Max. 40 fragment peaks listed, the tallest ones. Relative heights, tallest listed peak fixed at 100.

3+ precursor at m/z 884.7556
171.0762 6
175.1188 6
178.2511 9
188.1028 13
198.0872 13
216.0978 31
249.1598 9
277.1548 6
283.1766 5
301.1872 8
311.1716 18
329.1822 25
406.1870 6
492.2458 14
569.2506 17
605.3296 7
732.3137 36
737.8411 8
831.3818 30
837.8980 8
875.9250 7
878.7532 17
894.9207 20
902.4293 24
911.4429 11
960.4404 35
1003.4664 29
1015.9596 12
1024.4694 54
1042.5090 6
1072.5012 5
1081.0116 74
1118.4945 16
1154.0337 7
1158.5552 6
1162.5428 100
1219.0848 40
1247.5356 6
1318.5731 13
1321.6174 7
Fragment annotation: 175.12 y1 +R; 406.19 y3 +C[+57.0215]A; 569.25 y4 +Y; 732.31 y5 +Y; 831.38 y6 +V; 1003.47 y8 +TA; 1118.49 y9 +D; 1247.54 y10 +E; 1318.57 y11 +A; 737.84 y12^2+ +R; 837.90 y14^2+ +SL; 894.92 y15^2+ +N; 960.44 y16^2+ +M; 1024.47 y17^2+ +Q; 1081.01 y18^2+ +L; 1162.54 y19^2+ +Y; 1219.08 y20^2+ +L; 216.10 b2 +NT; 329.18 b3 +L; 492.25 b4 +Y; 605.33 b5 +L; 875.93 b15^2+; 911.44 b16^2+ +A; 1042.51 b18^2+ +VY; 1015.96 y17-NH3^2+; 1072.50 y18-NH3^2+; 1154.03 y19-NH3^2+; 198.09 b2-H2O; 311.17 b3-H2O; 188.10 a2; 301.19 a3; 878.75 precursor-H2O^3+; 249.16 internal LY-CO; 277.15 internal LY
Interpretation: NTLYLQMNSLRAEDTAVYYC[+57.0215]AR (prob. 99%)
Mods: carbamidomethylation on C20
Precursor error: -0.8 ppm
Bonds covered: 18 of 21

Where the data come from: Sample species: Homo sapiens. Conditions of this sample: material: blood plasma IgG; clinical group: healthy control. Proteins were proteolysed with trypsin. The peptide ions were fragmented by HCD; the mass spectrometer was Orbitrap Fusion Lumos.